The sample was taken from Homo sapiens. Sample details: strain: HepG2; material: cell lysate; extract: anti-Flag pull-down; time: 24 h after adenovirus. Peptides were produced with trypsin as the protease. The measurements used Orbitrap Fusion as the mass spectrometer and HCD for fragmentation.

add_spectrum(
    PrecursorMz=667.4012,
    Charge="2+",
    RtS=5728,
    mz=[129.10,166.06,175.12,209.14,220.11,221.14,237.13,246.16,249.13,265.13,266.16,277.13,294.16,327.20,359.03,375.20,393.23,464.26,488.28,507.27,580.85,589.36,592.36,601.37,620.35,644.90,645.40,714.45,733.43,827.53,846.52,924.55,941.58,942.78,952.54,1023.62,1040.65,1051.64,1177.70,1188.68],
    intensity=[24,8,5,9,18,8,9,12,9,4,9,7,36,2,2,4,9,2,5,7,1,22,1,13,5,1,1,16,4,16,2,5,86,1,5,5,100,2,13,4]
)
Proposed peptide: [Carbamidomethyl]-VHVNLLLIEAR (tentative, 45%); [Carbamidomethyl]-VHVNLLLLEAR (tentative, 45%)
Precursor neutral mass: 1332.788 Da
What each peak is (best match):
| m/z | ion |
|---|---|
| 1040.65 | y9 |
| 941.58 | y8 |
| 294.16 | b2 |
| 129.10 | a1 |
| 589.36 | y10^2+ |
| 714.45 | y6 |
| 827.53 | y7 |
| 1177.70 | y10 |
| 601.37 | y5 |
| 246.16 | y2 |
| 237.13 | int(HV) |
| 266.16 | a2 |
| 209.14 | int(HV-CO) |
| 393.23 | b3 |
| 507.27 | b4 |
| 488.28 | y4 |
| 924.55 | y8-NH3 |
| 620.35 | b5 |
| 1023.62 | y9-NH3 |
| 175.12 | y1 |
| 733.43 | b6 |
| 375.20 | y3 |
| 846.52 | b7 |
| 327.20 | int(VNL) |
| 464.26 | int(HVNL) |
| 592.36 | a5 |